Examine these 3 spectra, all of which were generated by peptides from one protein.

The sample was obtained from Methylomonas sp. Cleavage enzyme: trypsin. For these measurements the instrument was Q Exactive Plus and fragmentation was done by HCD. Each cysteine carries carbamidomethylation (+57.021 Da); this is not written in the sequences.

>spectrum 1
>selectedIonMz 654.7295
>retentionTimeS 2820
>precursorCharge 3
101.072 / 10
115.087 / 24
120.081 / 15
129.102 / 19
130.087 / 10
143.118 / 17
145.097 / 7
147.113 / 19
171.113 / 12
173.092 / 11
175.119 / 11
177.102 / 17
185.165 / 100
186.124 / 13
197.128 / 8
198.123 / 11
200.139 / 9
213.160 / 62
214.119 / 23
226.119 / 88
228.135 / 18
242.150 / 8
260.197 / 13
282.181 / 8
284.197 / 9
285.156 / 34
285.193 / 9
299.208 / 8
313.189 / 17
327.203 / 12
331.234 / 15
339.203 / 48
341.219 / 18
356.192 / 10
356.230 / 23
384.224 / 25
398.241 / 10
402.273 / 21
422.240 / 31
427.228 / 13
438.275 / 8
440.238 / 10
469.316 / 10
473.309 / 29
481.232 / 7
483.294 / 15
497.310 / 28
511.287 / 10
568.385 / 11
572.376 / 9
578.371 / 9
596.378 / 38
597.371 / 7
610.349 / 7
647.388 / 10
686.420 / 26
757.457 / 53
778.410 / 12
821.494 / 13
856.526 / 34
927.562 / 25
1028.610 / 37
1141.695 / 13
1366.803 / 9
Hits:
1. IVAGVGVPQITAVANVAAALK | 0.99
Fragment matches: 101.072 is imm(Q) | 129.102 is y1-H2O | 130.087 is y1-NH3 | 143.118 is int VA-CO | 145.097 is int TA-CO | 147.113 is y1 | 171.113 is int VA | 173.092 is int TA | 185.165 is a2 | 186.124 is int NV-CO | 197.128 is int VP | 198.123 is int PQ-CO | 213.160 is b2 | 214.119 is int NV | 226.119 is int PQ | 228.135 is int VAG | 242.150 is int QI | 260.197 is y2 | 284.197 is b3 | 285.156 is int VAN | 313.189 is int GVGV | 327.203 is int VAGV | 331.234 is y3 | 339.203 is int PQI | 341.219 is b4 | 356.192 is int AVAN | 384.224 is int VANV | 402.273 is y4 | 438.275 is int VPQI | 469.316 is a6 | 473.309 is y5 | 497.310 is b6 | 511.287 is int PQITA | 568.385 is a7 | 572.376 is y6 | 578.371 is b7-H2O | 596.378 is b7 | 686.420 is y7 | 757.457 is y8 | 821.494 is b9 | 856.526 is y9 | 927.562 is y10 | 1028.610 is y11 | 1141.695 is y12 | 1366.803 is y14

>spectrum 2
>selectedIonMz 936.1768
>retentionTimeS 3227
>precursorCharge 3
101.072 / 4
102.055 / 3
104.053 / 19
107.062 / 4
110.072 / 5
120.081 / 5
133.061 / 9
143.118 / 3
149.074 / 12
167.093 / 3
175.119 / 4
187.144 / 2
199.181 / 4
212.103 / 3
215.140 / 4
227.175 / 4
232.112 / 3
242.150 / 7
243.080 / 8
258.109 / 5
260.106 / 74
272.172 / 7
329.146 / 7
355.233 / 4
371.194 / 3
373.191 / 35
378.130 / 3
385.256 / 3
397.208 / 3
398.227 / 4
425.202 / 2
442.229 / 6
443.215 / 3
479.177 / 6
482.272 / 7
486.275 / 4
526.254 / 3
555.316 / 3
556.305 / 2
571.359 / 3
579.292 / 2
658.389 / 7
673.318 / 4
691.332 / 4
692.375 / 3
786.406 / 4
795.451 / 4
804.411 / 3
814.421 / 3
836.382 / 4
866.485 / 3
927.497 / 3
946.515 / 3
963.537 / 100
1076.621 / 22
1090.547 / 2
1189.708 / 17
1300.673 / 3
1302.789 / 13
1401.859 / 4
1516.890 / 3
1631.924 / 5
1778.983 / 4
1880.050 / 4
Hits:
1. MQIIQEALTFDDVLLIPAHSSVLPR | 0.99
Fragment matches: 101.072 is imm(Q) | 102.055 is imm(E) | 104.053 is imm(M) | 110.072 is imm(H) | 120.081 is imm(F) | 175.119 is y1 | 187.144 is int LT-CO | 199.181 is int II-CO | 215.140 is int LT | 227.175 is int II | 232.112 is a2 | 242.150 is int QI | 243.080 is b2-NH3 | 258.109 is int QE | 260.106 is b2 | 272.172 is y2 | 329.146 is int QEA | 355.233 is int QII | 371.194 is int IQE | 373.191 is b3 | 378.130 is int FDD | 385.256 is y3 | 398.227 is y7++ | 442.229 is int IQEA | 443.215 is int DDVL | 479.177 is int TFDD | 482.272 is y9++ | 486.275 is b4 | 571.359 is y5 | 579.292 is int PAHSSV | 658.389 is y6 | 795.451 is y7 | 814.421 is b7 | 866.485 is y8 | 927.497 is b8 | 946.515 is y9-NH3 | 963.537 is y9 | 1076.621 is y10 | 1189.708 is y11 | 1302.789 is y12 | 1401.859 is y13 | 1516.890 is y14 | 1631.924 is y15 | 1778.983 is y16

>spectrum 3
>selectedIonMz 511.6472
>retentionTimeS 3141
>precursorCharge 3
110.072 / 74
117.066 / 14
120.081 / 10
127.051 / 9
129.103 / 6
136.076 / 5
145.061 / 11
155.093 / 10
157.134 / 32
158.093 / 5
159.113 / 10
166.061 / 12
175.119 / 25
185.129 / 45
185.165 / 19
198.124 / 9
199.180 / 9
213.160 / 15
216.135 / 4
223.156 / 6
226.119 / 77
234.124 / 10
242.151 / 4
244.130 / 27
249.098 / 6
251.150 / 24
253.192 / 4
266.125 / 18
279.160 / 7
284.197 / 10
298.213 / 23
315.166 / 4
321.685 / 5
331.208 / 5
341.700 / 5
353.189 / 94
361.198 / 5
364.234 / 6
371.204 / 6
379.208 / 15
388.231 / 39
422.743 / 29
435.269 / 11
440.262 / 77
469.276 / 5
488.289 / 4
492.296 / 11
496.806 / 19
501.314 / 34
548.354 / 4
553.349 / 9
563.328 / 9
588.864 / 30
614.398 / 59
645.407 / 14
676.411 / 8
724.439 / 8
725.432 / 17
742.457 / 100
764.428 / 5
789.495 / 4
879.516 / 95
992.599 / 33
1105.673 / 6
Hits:
1. GSVLAIIHQLLGGVR | 0.99
Fragment matches: 110.072 is imm(H) | 117.066 is a2 | 127.051 is b2-H2O | 145.061 is b2 | 157.134 is int LA-CO | 158.093 is y1-NH3 | 175.119 is y1 | 185.129 is int LA | 185.165 is int VL-CO | 213.160 is int VL | 216.135 is a3 | 223.156 is int IH-CO | 226.119 is b3-H2O | 242.151 is int QL | 244.130 is b3 | 251.150 is int IH | 266.125 is int HQ | 284.197 is int VLA | 298.213 is int LAI | 331.208 is y3 | 364.234 is int IIH | 371.204 is y4-NH3 | 379.208 is int IHQ | 388.231 is y4 | 435.269 is int AIIH | 440.262 is y8++ | 488.289 is y9-NH3++ | 492.296 is int IIHQ | 496.806 is y9++ | 501.314 is y5 | 553.349 is y10++ | 588.864 is y11++ | 614.398 is y6 | 645.407 is y12++ | 725.432 is y7-NH3 | 742.457 is y7 | 879.516 is y8 | 992.599 is y9

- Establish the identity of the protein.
  Inosine-5'-monophosphate dehydrogenase (guaB, A0A177NNT0, Methylomonas koyamae).

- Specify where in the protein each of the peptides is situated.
  MQIIQEALTFDDVLLIPAHSSVLPR (1-25), IVAGVGVPQITAVANVAAALK (307-327), GSVLAIIHQLLGGVR (426-440).

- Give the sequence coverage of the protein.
  61 of 488 residues (12%).